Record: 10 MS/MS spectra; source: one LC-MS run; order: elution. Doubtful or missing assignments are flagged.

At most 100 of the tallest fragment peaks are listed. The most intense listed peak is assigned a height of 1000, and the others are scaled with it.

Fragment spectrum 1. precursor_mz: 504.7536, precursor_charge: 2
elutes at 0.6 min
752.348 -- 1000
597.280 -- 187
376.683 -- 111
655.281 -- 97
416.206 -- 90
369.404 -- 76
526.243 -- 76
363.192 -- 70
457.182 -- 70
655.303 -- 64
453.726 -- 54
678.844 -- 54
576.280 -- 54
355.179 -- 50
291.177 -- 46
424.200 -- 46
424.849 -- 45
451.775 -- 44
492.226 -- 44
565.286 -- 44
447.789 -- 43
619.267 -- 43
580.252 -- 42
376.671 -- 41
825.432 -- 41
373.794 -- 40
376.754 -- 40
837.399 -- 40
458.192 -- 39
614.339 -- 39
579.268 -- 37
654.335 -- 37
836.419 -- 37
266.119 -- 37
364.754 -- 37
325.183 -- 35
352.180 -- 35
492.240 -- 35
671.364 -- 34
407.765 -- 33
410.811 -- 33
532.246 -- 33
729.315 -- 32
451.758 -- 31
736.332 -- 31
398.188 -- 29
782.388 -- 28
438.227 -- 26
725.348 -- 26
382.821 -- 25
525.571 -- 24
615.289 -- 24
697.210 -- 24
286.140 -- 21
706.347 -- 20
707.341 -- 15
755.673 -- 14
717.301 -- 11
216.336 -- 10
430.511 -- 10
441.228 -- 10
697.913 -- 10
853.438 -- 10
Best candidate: GAKPYHQAH [98%]
Protein: Formyltetrahydrofolate deformylase (purU, A0A0H3CE68)
Species: Caulobacter vibrioides
Residues the ladder does not order: G1-K3
Peak assignments: y3 = 355.179 | y6++ = 376.683 | y4 = 492.226 | PYHQ internal = 526.243 | PYHQA internal = 597.280 | b6 = 654.335 | y5 = 655.303 | y6 = 752.348 | b7 = 782.388 | b8-NH3 = 836.419 | b8 = 853.438

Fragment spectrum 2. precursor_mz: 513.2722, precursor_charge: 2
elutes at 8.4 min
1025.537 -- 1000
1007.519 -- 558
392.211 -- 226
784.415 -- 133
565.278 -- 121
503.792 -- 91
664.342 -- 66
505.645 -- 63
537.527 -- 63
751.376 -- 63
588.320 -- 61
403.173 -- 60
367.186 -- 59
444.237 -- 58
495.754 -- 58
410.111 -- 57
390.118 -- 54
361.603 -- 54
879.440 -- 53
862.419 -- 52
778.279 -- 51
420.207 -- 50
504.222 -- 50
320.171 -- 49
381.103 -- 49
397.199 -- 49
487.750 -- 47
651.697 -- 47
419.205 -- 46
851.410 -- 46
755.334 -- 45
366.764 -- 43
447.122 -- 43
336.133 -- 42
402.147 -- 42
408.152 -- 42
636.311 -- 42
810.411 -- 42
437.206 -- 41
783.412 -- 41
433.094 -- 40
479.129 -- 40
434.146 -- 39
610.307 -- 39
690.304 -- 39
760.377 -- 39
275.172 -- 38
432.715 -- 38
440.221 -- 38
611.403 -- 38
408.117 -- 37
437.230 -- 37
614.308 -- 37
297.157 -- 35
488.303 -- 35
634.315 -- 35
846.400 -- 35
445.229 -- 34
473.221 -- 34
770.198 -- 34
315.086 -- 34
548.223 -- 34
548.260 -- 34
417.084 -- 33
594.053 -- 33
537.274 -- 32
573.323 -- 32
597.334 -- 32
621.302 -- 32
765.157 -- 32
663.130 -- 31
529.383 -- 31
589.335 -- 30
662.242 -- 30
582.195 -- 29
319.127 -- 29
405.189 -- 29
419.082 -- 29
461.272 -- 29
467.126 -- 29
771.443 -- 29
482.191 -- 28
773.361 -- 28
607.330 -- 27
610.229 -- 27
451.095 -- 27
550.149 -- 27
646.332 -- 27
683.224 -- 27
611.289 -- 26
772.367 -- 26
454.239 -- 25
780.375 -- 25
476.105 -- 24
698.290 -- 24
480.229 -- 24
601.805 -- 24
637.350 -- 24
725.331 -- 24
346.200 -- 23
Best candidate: ELH(+57.02)QVSQK [70%] / none of these [30%]
Peak assignments: y2 = 275.172 | b6-H2O++ = 367.186 | y6++ = 392.211 | b3-H2O = 419.205 | b7++ = 440.221 | y4 = 461.272 | b4 = 565.278 | y5 = 589.335 | b5-H2O = 646.332 | b5 = 664.342 | b6 = 751.376 | y6 = 783.412 | b7-NH3 = 862.419 | b7 = 879.440 | p = 1025.537

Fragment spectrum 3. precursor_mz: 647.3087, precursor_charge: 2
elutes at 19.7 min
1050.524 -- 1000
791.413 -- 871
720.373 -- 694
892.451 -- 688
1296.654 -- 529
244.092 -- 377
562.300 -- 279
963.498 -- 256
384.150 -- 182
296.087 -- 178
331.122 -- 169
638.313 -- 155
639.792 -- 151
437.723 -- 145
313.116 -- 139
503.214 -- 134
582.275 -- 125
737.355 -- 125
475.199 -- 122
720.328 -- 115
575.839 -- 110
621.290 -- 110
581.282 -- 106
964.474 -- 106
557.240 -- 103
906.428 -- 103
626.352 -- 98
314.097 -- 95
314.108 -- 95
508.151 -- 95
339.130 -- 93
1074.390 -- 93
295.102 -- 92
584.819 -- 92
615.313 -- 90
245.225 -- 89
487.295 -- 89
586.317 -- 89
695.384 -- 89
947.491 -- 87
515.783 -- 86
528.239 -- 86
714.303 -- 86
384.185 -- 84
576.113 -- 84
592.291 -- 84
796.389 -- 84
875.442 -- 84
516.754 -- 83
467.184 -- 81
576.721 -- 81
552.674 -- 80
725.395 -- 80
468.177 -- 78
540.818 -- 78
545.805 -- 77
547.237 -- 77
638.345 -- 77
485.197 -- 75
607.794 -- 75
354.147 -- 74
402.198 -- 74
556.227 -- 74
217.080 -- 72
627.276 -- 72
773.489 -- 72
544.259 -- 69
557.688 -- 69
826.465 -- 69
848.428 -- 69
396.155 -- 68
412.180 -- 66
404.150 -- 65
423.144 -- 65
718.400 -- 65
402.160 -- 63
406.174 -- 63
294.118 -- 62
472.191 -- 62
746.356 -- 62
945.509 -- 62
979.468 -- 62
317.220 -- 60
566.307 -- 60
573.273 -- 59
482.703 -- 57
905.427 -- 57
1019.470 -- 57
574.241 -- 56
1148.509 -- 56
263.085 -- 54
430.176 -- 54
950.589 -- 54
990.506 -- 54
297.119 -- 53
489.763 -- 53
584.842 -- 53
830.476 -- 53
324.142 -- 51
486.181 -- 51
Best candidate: N(+0.98)QSATAASMNAVK [70%] / NQ(+0.98)SATAASMNAVK [25%]
The site of the modification is ambiguous.
Protein: Flagellin FljK (fljK, P18913)
Species: Caulobacter vibrioides
Peak assignments (first sequence): b2 = 244.092 | b3-H2O = 313.116 | b3-NH3 = 314.097 | y3 = 317.220 | b3 = 331.122 | b4-H2O = 384.150 | b4 = 402.160 | y9-H2O++ = 437.723 | b5-H2O = 485.197 | b5-NH3 = 486.181 | b5 = 503.214 | y11-H2O++ = 516.754 | b6-H2O = 556.227 | y5 = 562.300 | b6 = 574.241 | y12-NH3++ = 581.282 | b7-H2O = 627.276 | p-H2O++ = 638.313 | b8-H2O = 714.303 | y7 = 720.373 | y8 = 791.413 | y9-NH3 = 875.442 | y9 = 892.451 | y10 = 963.498 | y11 = 1050.524

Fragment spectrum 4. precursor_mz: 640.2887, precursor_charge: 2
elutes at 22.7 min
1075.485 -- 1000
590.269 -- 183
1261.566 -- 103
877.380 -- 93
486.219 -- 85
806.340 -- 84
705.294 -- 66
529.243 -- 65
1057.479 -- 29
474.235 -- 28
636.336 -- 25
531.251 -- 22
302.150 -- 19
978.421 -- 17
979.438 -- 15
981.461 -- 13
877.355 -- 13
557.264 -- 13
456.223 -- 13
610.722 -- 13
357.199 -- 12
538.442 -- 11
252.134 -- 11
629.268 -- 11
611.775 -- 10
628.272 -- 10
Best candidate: GFPTATDPC(+57.02)SAR [99%]
Protein: TonB-dependent receptor (CCNA_02910, A0A0H3CBS1)
Species: Caulobacter vibrioides
Residues the ladder does not order: P8-R12
Peak assignments: b3 = 302.150 | b5-H2O = 456.223 | b5 = 474.235 | PTATD internal = 486.219 | y10-H2O++ = 529.243 | b6-H2O = 557.264 | y5 = 590.269 | y11++ = 611.775 | y6 = 705.294 | y7 = 806.340 | y8 = 877.380 | y9 = 978.421 | y10-H2O = 1057.479 | y10 = 1075.485

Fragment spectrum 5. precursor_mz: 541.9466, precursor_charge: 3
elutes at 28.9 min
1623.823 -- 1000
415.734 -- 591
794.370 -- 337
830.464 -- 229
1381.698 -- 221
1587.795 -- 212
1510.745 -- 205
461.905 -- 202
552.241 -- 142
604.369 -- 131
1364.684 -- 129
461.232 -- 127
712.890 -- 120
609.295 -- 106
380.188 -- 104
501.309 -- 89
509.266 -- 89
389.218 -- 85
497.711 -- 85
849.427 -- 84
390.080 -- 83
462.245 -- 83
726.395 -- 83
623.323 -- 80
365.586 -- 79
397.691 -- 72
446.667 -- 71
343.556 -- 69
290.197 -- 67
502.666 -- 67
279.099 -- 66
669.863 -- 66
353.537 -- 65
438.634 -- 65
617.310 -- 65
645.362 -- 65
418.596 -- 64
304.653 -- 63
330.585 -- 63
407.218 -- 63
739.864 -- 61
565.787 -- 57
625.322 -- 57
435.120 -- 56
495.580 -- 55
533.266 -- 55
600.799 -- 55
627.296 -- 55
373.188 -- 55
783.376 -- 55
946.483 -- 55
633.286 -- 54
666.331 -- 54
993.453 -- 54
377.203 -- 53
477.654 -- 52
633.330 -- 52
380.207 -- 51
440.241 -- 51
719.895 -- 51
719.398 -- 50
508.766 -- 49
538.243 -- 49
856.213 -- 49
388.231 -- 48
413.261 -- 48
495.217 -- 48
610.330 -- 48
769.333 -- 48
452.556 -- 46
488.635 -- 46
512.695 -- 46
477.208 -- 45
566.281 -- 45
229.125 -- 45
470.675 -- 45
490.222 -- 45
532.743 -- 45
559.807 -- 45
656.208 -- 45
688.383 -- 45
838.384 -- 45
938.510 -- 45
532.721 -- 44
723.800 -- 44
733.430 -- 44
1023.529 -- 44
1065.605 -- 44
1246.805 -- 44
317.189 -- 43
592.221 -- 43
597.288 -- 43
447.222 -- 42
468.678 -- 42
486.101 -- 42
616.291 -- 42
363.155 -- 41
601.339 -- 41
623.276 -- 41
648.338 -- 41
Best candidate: IEHLDADPEKVTEK [99%]
Protein: Acyl carrier protein (acpP, B8GVP4)
Species: Caulobacter vibrioides
Residues the ladder does not order: A6-D7, P8-E9, K10-V11, T12-K14
Peak assignments: b5++ = 304.653 | y3 = 377.203 | b3 = 380.188 | b7++ = 397.691 | y7-NH3++ = 407.218 | y7++ = 415.734 | EHLD internal = 495.217 | y9++ = 508.766 | b10-H2O++ = 565.787 | y10++ = 566.281 | y5 = 604.369 | b12-NH3++ = 666.331 | b7 = 794.370 | y7 = 830.464 | y12-NH3 = 1364.684 | y12 = 1381.698 | y13 = 1510.745 | p = 1623.823

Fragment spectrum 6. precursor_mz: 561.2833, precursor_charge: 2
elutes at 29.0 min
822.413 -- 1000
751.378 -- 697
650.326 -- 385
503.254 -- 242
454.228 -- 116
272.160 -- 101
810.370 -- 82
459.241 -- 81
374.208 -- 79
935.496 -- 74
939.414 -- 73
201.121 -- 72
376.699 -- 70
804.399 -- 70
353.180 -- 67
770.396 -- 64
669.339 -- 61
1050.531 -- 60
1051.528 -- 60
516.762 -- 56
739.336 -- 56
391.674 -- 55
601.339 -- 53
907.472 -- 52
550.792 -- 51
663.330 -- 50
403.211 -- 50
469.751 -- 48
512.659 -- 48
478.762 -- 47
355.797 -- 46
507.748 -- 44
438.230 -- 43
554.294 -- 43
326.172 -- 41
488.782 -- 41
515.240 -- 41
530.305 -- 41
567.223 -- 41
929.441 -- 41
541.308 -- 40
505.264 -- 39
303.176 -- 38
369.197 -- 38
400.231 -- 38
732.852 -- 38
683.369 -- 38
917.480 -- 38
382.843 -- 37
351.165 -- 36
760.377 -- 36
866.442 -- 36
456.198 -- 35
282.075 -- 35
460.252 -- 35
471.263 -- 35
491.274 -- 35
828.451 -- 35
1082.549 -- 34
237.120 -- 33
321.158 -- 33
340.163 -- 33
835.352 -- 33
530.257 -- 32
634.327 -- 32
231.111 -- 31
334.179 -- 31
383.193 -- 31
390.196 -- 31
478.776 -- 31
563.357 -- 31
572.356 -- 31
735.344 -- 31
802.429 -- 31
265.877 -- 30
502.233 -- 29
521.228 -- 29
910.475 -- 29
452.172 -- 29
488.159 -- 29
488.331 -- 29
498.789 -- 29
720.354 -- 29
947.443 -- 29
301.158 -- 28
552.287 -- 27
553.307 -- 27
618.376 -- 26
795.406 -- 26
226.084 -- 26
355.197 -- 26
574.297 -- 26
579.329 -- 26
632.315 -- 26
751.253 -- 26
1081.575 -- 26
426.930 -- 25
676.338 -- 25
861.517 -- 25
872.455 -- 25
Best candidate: AN(+0.98)LATFEAQR [99%]
Protein: Large ribosomal subunit protein bL9 (rplI, B8GVN4)
Species: Caulobacter vibrioides
Residues the ladder does not order: none
Peak assignments: a3 = 272.160 | y2 = 303.176 | b4-H2O = 353.180 | y3 = 374.208 | b5-H2O = 454.228 | y8-H2O++ = 459.241 | y4 = 503.254 | y9-H2O++ = 516.762 | p-H2O++ = 552.287 | y5-H2O = 632.315 | y5 = 650.326 | y6 = 751.378 | y7-H2O = 804.399 | y7 = 822.413 | y8-H2O = 917.480 | b9-H2O = 929.441 | y8 = 935.496 | b9 = 947.443 | y9 = 1050.531 | y9 isotope = 1051.528

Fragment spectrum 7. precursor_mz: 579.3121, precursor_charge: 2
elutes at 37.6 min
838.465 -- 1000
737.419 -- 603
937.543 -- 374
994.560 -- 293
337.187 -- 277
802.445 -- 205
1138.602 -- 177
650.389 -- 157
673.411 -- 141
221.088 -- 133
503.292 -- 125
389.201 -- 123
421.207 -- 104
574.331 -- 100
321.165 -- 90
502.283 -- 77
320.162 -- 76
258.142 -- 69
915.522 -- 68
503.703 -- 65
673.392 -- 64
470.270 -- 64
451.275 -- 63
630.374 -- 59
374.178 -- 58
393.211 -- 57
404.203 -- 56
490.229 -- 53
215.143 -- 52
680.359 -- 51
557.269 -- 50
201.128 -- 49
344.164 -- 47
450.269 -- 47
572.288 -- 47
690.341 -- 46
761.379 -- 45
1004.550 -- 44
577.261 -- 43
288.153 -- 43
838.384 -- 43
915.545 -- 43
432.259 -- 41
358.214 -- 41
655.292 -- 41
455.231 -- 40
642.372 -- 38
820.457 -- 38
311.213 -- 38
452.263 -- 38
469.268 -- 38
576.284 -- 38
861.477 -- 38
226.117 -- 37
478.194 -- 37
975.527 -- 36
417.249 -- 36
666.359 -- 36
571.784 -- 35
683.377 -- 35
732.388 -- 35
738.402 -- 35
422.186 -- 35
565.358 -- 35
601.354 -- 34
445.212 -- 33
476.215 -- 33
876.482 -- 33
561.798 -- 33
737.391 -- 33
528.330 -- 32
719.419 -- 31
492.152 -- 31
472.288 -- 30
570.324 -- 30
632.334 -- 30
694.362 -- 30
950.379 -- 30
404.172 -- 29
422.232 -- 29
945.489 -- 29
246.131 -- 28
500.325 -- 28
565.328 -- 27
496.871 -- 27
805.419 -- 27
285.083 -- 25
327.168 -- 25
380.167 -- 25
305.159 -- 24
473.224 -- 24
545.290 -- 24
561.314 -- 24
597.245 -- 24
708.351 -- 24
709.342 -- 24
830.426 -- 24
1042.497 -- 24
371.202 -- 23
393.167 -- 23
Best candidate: YGVTSSLIW(+3.99)K [90%]
Protein: TonB-dependent receptor (CCNA_00210, A0A0H3C4Q2)
Species: Caulobacter vibrioides
Residues the ladder does not order: S6-L7, W9-K10
Peak assignments: b2 = 221.088 | GVT internal = 258.142 | VTS internal = 288.153 | b3 = 320.162 | y2 = 337.187 | TSSL internal = 389.201 | a4 = 393.211 | LIW(+3.99) internal = 417.249 | b4 = 421.207 | y3-H2O = 432.259 | y3 = 450.269 | y8++ = 469.268 | b5-H2O = 490.229 | b6-H2O = 577.261 | y5 = 650.389 | a7 = 680.359 | b7-H2O = 690.341 | b7 = 708.351 | y6-H2O = 719.419 | y6 = 737.419 | y7-H2O = 820.457 | y7 = 838.465 | y8 = 937.543 | y9 = 994.560

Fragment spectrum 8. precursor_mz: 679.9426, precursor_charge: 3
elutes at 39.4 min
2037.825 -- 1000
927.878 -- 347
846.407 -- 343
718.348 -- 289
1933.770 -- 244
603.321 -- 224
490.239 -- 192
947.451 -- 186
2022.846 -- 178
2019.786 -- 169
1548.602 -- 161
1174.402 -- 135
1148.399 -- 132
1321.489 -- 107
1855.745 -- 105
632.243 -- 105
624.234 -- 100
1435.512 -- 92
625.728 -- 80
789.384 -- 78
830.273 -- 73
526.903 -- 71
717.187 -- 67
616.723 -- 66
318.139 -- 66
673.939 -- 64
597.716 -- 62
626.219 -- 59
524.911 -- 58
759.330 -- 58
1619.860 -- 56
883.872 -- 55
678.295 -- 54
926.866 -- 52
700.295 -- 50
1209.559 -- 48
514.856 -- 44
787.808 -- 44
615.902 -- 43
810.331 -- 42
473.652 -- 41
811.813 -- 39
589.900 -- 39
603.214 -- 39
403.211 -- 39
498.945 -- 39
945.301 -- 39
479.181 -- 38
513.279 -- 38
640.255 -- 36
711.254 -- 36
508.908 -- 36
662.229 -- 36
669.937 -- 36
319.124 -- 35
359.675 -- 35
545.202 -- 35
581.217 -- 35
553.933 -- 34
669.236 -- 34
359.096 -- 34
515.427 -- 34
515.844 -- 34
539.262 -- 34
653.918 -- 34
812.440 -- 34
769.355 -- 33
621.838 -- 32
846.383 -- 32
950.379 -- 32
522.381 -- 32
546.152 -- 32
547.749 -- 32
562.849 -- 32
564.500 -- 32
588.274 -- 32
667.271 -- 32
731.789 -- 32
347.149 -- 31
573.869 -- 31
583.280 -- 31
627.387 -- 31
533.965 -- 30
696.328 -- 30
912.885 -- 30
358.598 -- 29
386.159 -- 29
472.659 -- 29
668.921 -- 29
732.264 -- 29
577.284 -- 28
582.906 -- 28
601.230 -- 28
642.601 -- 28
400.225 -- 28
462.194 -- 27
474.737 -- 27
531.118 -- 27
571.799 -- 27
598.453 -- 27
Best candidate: NASFQDIDFTGADISNNR with an iron(III) ion in place of three protons (+52.911 Da); the site is not settled [90%]
Protein: TonB-dependent receptor (CCNA_01042, A0A0H3C705)
Species: Caulobacter vibrioides
Peak assignments: y6++ = 359.675 | y3 = 403.211 | y4 = 490.239 | y10-NH3++ = 539.262 | y5 = 603.321 | p-H2O+++ = 673.939 | y6 = 718.348 | y7 = 789.384 | y8 = 846.407 | y16++ = 926.866 | y9 = 947.451 | b10-H2O = 1174.402 | y11 = 1209.559 | b13 = 1435.512 | b14 = 1548.602 | p = 2037.825

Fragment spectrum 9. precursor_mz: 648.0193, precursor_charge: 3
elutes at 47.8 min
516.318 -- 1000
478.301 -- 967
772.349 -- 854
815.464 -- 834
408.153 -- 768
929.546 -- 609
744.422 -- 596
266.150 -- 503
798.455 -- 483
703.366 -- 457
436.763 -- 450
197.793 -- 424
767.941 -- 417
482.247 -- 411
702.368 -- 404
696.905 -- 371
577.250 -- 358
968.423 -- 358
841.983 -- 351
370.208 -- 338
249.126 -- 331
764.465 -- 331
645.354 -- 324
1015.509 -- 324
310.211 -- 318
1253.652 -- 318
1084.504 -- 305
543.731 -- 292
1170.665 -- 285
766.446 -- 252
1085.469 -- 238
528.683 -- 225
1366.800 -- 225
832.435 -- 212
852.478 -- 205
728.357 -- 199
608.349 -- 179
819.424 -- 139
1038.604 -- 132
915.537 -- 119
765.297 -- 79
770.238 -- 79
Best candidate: MEFPAPVIEIAVEPK(+57.02)SK [35%] / none of these [65%]
Peak assignments: PAP internal = 266.150 | PVI internal = 310.211 | PK(+57.02)S internal = 370.208 | b3 = 408.153 | PAPVI internal = 478.301 | y4 = 516.318 | y5 = 645.354 | y6 = 744.422 | y14++ = 767.941 | y7 = 815.464 | y10 = 1170.665 | y12 = 1366.800

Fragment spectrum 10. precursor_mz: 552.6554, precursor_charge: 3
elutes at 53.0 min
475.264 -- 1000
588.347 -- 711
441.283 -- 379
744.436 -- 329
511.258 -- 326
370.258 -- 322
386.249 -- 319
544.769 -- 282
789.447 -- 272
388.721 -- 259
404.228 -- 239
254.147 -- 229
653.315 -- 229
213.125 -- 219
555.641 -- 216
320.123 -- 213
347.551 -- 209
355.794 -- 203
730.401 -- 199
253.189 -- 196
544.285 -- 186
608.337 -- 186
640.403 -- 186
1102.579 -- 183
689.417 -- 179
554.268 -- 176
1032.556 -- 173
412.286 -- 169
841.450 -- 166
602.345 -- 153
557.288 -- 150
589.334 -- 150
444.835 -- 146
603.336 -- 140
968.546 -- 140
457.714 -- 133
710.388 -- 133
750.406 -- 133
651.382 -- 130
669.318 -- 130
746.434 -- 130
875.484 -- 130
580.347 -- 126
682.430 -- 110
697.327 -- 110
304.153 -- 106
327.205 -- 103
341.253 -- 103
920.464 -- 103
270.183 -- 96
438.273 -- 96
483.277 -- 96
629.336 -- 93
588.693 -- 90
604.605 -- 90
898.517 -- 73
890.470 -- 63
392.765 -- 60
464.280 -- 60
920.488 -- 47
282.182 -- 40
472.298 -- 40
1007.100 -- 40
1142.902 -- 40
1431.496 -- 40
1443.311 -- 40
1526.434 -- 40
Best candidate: AALIAIASAEGVLASAAR with an M+1 precursor [90%]
Protein: HTH tetR-type domain-containing protein (CCNA_00529, A0A0H3C4W5)
Species: Caulobacter vibrioides
Residues the ladder does not order: A1-A5, A7-E10, S15-R18
Peak assignments: GVL internal = 270.183 | y4 = 404.228 | y5 = 475.264 | y6 = 588.347 | y13++ = 608.337 | y8 = 744.436 | b11 = 968.546 | y12 = 1102.579

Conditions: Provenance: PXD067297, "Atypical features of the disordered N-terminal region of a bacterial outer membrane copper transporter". The sample derives from Caulobacter vibrioides NA1000. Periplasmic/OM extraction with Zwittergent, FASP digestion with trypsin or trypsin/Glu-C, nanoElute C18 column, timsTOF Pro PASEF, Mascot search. The sample: strain: NA1000; medium: PYE. Enzymatic digestion was performed using trypsin. MS instrument: timsTOF Pro.